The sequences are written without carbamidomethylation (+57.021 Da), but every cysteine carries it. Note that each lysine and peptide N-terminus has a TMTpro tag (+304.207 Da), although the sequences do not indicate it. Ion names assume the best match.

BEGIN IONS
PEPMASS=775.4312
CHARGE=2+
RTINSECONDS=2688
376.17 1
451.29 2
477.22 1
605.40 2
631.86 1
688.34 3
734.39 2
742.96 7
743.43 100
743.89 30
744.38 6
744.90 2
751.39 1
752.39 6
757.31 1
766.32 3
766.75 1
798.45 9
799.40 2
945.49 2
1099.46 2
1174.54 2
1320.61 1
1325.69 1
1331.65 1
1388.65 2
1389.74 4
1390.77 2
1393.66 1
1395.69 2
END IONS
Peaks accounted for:
451.29 → y_1
798.45 → y_4
605.40 → b_3
752.39 → b_4
734.39 → b_4-H2O
766.32 → prec-H2O++
799.40 → y_4 isotope
Proposed peptide: ATQM[+15.9949]PSYK (strong, 90%)
Formula: C56[13C]14H114N12[15N]4O20S | Calculated monoisotopic mass: 1548.8467 Da | Precursor error: +0.7 ppm | Share of listed intensity explained: 13% | Backbone bonds with an ion: 3 of 7 | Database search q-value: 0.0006 | Precursor neutral mass: 1548.848 Da

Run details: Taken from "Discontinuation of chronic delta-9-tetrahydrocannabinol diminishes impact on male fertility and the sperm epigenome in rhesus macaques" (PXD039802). The sample material stems from Macaca mulatta. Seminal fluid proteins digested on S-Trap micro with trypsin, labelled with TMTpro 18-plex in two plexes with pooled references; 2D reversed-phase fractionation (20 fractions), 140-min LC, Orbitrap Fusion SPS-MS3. Experimental condition: run type: fraction series; material: seminal fluid; mixed conditions: pre-THC, moderate THC, heavy THC and post-discontinuation samples plus pooled reference. Proteolytic enzyme: trypsin. Mass spectrometer: Orbitrap Fusion. MS2 resolution: low (0.5 m/z tolerance).